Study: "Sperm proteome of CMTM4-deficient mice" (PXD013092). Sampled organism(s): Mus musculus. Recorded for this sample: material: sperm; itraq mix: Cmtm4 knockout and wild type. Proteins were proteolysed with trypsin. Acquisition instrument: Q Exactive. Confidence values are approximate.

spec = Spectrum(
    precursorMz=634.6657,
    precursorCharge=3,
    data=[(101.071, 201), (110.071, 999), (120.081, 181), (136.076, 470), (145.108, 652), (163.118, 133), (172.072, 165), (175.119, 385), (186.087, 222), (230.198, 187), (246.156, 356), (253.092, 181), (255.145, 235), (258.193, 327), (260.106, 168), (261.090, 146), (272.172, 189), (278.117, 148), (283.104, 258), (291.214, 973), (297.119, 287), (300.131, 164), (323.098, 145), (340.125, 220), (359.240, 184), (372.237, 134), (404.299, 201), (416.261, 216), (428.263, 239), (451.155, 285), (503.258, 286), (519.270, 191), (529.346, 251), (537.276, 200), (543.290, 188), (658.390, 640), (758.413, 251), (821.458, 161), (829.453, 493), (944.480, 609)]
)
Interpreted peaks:
* 175.119 = y1
* 272.172 = y2
* 758.413 = y7
* 829.453 = y8
* 944.480 = y9
* 258.193 = b1
* 359.240 = b2
* 416.261 = b3
* 529.346 = b4
* 658.390 = b5
* 821.458 = b6
* 537.276 = b8++
* 255.145 = y2-NH3
* 230.198 = a1
* 253.092 = HN[Deamidated] internal
* 101.071 = imm. Q
* 110.071 = imm. H
* 136.076 = imm. Y
* 145.108 = tag ion
Best match: [iTRAQ4plex]-ITGLEYHN[Deamidated]AGTQTVPR [almost certain, 99%]
Modified residues: an iTRAQ 4-plex tag on the N-terminus and deamidation on N8
Theoretical neutral mass: 1900.9765 Da
Error: -0.6 ppm
Matched intensity: 57%
Backbone bonds with an ion: 11 of 15
Protein match: IQ motif and ubiquitin-like domain-containing protein (Iqub, Q8CDK3)
Protein's organism: Mus musculus
Observed mass: 1900.975 Da